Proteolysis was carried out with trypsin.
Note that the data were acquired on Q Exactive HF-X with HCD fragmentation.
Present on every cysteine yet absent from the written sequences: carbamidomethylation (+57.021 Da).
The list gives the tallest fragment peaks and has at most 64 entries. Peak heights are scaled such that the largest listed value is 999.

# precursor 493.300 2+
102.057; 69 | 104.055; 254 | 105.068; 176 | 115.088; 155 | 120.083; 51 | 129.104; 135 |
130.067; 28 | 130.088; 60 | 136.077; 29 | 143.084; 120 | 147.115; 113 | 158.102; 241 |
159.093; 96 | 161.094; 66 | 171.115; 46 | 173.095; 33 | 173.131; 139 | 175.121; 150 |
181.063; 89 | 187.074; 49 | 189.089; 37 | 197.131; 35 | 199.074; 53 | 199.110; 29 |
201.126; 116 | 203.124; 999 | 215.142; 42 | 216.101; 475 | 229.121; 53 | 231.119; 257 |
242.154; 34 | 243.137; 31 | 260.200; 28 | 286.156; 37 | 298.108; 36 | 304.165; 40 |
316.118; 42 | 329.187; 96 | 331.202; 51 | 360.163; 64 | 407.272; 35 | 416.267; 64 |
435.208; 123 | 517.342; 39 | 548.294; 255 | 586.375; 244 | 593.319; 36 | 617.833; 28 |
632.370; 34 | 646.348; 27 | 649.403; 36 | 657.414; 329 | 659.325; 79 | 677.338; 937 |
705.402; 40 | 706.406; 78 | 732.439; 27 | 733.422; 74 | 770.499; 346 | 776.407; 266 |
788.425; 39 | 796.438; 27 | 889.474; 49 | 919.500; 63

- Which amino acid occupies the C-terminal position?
  Arginine [R].

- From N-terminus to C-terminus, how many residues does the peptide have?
  9 residues long.

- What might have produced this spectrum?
  SQLAGIIQR
Assignment confidence: 99%

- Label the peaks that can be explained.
  175.121 is y1; 199.074 is b2-NH3; 216.101 is b2; 242.154 is int. LAG; 286.156 is y2-NH3; 329.187 is b3; 416.267 is y3; 586.375 is y5; 657.414 is y6; 770.499 is y7
Probably co-isolated: AAEGEVWTDLKEK [z=3] - 143.084 is b2; 147.115 is y1; 517.342 is y4; 632.370 is y5; 733.422 is y6; 919.500 is y7